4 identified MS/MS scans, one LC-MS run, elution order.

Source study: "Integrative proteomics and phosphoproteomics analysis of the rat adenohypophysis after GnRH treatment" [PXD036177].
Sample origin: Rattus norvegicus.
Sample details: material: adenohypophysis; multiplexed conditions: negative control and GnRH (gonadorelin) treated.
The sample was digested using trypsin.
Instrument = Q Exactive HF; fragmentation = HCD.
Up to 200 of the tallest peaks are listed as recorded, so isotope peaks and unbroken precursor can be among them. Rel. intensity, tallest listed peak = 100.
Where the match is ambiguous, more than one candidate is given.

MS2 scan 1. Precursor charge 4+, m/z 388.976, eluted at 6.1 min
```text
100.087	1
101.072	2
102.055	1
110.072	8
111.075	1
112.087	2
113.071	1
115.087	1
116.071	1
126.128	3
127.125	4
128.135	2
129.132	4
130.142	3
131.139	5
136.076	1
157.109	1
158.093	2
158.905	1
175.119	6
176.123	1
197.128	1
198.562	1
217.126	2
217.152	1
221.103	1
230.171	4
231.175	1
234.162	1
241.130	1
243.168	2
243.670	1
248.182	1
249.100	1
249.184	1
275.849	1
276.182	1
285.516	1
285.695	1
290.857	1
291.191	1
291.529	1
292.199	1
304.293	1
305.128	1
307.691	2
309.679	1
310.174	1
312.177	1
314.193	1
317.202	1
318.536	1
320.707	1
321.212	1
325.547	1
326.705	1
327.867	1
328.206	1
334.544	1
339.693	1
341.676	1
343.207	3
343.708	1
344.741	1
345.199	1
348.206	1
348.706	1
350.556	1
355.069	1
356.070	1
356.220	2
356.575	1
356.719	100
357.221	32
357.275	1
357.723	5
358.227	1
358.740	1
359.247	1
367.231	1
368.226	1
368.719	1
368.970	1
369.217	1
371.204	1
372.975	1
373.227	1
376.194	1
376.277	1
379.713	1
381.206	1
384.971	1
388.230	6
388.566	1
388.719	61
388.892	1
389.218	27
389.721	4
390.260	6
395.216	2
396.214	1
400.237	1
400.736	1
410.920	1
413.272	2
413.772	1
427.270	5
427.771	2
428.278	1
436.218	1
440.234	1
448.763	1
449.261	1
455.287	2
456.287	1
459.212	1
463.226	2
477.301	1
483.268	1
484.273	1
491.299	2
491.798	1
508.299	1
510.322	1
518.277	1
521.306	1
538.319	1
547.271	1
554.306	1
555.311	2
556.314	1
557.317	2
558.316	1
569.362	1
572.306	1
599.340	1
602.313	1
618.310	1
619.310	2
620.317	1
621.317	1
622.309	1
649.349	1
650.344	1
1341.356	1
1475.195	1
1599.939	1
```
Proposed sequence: [TMT6plex]-EK[TMT6plex]HQIM[Oxidation]HR (90%)
Bond coverage: 6 of 7
Protein's organism: Rattus norvegicus
Precursor neutral mass: 1551.875 Da
Ions assigned: 175.119 y1, 312.177 y2, 459.212 y3, 358.740 b2++, 427.270 b3++, 491.299 b4++, 327.867 b4+++, 157.109 y1-H2O, 158.093 y1-NH3, 395.216 y3-CH4SO, 508.299 y4-CH4SO, 372.975 precursor-CH4SO++++, 101.072 imm(Q), 102.055 imm(E), 110.072 imm(H), 112.087 imm(R-NH3), 230.171 intact tag, 126.128 reporter, 127.125 reporter, 128.135 reporter, 129.132 reporter, 130.142 reporter, 131.139 reporter, 111.075 imm(H) isotope, 176.123 y1 isotope, 231.175 intact tag isotope, 373.227 precursor-CH4SO++++ isotope, 427.771 b3++ isotope, 491.798 b4++ isotope

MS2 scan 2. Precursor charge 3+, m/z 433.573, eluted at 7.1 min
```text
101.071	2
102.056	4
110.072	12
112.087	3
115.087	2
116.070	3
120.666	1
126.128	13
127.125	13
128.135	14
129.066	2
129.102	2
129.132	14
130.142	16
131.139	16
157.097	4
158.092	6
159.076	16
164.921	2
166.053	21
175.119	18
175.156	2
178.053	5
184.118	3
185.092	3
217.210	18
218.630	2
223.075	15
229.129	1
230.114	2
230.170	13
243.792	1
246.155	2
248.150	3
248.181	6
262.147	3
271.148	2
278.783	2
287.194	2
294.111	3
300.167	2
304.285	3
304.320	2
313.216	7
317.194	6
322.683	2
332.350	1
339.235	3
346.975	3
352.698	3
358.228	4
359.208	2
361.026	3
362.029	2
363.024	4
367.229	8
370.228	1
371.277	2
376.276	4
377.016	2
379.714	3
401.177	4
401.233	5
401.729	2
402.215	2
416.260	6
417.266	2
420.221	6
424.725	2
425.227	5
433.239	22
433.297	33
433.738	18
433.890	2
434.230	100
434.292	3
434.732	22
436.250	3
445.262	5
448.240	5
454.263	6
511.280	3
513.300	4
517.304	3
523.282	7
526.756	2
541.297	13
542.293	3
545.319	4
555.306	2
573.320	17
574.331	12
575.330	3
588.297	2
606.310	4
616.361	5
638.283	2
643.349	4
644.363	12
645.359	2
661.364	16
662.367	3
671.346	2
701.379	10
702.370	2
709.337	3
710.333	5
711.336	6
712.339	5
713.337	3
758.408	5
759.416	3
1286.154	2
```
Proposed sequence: [TMT6plex]-HSSPSGTVAAR (99%)
Bond coverage: 9 of 10
Protein's organism: Rattus norvegicus
Precursor neutral mass: 1297.697 Da
Ions assigned: 175.119 y1, 246.155 y2, 317.194 y3, 416.260 y4, 517.304 y5, 661.364 y7, 758.408 y8, 379.714 y8++, 367.229 b1, 184.118 b1++, 454.263 b2, 541.297 b3, 271.148 b3++, 158.092 y1-NH3, 229.129 y2-NH3, 300.167 y3-NH3, 643.349 y7-H2O, 436.250 b2-H2O, 218.630 b2-H2O++, 523.282 b3-H2O, 262.147 b3-H2O++, 339.235 a1, 513.300 a3, 110.072 imm(H), 112.087 imm(R-NH3), 230.170 intact tag, 126.128 reporter, 127.125 reporter, 128.135 reporter, 129.132 reporter, 130.142 reporter, 131.139 reporter, 417.266 y4 isotope, 662.367 y7 isotope, 759.416 y8 isotope

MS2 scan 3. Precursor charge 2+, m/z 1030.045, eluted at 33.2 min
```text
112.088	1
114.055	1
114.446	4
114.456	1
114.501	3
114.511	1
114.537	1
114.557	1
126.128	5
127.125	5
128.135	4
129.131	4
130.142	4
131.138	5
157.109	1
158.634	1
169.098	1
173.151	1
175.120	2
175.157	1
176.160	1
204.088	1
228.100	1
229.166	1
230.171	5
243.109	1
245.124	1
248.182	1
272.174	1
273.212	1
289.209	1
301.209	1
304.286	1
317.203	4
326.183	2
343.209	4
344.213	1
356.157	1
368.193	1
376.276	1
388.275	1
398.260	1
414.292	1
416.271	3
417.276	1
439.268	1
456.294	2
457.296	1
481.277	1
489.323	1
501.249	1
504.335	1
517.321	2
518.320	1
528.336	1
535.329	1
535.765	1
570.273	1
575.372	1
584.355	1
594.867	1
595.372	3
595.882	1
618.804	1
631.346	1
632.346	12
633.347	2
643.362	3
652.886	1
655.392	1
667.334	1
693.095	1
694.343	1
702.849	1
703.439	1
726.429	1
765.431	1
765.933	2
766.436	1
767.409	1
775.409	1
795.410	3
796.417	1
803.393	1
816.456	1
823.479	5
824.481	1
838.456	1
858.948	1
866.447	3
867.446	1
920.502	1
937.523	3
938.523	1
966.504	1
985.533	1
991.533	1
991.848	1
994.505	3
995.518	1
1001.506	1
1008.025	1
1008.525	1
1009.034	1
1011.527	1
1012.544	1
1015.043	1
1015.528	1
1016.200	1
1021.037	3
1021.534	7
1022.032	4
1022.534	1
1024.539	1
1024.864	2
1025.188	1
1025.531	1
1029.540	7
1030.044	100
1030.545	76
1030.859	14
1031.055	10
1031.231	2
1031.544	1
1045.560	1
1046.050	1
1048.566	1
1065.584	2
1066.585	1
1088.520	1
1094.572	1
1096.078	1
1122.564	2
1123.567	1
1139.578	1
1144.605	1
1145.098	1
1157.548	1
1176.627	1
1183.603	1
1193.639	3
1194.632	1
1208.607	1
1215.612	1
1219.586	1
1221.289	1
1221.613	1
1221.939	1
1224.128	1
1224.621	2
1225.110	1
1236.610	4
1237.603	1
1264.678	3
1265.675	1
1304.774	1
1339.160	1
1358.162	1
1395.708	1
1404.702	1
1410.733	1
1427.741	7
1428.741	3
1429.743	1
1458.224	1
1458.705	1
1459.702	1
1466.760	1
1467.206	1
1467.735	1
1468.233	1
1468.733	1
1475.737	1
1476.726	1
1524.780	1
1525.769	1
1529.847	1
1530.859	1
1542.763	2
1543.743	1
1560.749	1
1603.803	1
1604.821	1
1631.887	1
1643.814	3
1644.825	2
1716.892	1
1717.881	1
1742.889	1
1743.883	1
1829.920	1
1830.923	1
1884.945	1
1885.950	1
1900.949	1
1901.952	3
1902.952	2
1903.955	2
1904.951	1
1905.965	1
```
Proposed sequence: [TMT6plex]-SVTDYAQQNPAAQLPAR (99%)
Bond coverage: 15 of 16
Protein's organism: Rattus norvegicus
Precursor neutral mass: 2058.075 Da
Ions assigned: 175.120 y1, 343.209 y3, 456.294 y4, 584.355 y5, 655.392 y6, 726.429 y7, 823.479 y8, 937.523 y9, 1065.584 y10, 1193.639 y11, 1264.678 y12, 1427.741 y13, 1542.763 y14, 1643.814 y15, 1742.889 y16, 317.203 b1, 416.271 b2, 517.321 b3, 632.346 b4, 795.410 b5, 866.447 b6, 994.505 b7, 1122.564 b8, 1236.610 b9, 1404.702 b11, 1475.737 b12, 1603.803 b13, 1716.892 b14, 157.109 y1-H2O, 326.183 y3-NH3, 439.268 y4-NH3, 920.502 y9-NH3, 398.260 b2-H2O, 1219.586 b9-NH3, 1458.705 b12-NH3, 289.209 a1, 388.275 a2, 489.323 a3, 838.456 a6, 1094.572 a8, 1208.607 a9, 1021.037 precursor-H2O++, 1021.534 precursor-NH3++, 1030.044 precursor++, 169.098 internal PA, 243.109 internal QN, 368.193 internal PAAQ, 481.277 internal PAAQL, 112.088 imm(R-NH3), 230.171 intact tag, 126.128 reporter, 127.125 reporter, 128.135 reporter, 129.131 reporter, 130.142 reporter, 131.138 reporter, 344.213 y3 isotope, 417.276 b2 isotope, 457.296 y4 isotope, 518.320 b3 isotope, 633.347 b4 isotope, 796.417 b5 isotope, 824.481 y8 isotope, 867.446 b6 isotope, 938.523 y9 isotope, 1022.032 precursor-NH3++ isotope, 1022.534 precursor-NH3++ 2nd isotope, 1030.545 precursor++ isotope, 1031.055 precursor++ 2nd isotope, 1066.585 y10 isotope, 1123.567 b8 isotope, 1194.632 y11 isotope, 1237.603 b9 isotope, 1265.675 y12 isotope, 1428.741 y13 isotope, 1429.743 y13 2nd isotope, 1644.825 y15 isotope, 1717.881 b14 isotope, 1743.883 y16 isotope

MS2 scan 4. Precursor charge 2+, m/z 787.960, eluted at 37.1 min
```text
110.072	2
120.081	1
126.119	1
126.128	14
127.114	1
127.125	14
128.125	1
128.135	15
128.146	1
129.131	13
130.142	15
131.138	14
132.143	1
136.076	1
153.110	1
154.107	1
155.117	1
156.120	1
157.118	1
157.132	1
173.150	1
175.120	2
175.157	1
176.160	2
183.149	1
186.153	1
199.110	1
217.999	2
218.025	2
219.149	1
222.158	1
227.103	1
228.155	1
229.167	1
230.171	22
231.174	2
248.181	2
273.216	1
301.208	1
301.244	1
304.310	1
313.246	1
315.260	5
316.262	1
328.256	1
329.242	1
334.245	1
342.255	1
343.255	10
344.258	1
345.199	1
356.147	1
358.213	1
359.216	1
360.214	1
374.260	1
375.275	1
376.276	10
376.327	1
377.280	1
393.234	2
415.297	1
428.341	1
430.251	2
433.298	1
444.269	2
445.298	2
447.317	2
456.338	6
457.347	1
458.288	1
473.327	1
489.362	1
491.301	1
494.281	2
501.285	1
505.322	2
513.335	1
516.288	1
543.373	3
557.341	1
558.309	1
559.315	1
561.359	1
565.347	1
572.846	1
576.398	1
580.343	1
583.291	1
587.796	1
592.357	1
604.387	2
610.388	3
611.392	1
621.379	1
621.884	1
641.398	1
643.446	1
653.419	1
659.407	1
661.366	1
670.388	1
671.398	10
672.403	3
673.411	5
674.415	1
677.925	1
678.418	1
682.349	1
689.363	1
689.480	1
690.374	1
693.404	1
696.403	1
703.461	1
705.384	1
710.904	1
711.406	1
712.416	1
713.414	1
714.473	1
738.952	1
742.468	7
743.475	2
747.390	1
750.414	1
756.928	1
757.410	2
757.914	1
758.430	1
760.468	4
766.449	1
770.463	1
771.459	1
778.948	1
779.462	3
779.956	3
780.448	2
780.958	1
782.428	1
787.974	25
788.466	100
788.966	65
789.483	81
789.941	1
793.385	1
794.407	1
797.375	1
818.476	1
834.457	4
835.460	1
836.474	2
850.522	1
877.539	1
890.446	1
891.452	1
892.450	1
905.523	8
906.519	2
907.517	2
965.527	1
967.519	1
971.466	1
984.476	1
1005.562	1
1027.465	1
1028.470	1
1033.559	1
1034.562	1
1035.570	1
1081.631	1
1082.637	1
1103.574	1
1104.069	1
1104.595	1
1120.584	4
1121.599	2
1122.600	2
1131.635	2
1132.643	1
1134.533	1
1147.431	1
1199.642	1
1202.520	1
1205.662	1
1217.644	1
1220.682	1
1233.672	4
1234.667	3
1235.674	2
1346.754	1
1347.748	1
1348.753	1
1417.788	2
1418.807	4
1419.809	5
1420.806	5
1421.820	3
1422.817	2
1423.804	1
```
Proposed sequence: [TMT6plex]-YTPNIFPHK[TMT6plex] (90%)
Bond coverage: 6 of 8
Protein's organism: Rattus norvegicus
Precursor neutral mass: 1573.905 Da
Ions assigned: 376.276 y1, 513.335 y2, 610.388 y3, 1081.631 y7, 393.234 b1, 494.281 b2, 705.384 b4, 965.527 b6, 1199.642 b8, 778.948 precursor-H2O++, 110.072 imm(H), 120.081 imm(F), 136.076 imm(Y), 230.171 intact tag, 126.119 reporter, 126.128 reporter, 127.125 reporter, 128.125 reporter, 128.135 reporter, 129.131 reporter, 130.142 reporter, 131.138 reporter, 132.143 reporter isotope, 231.174 intact tag isotope, 377.280 y1 isotope, 611.392 y3 isotope, 1082.637 y7 isotope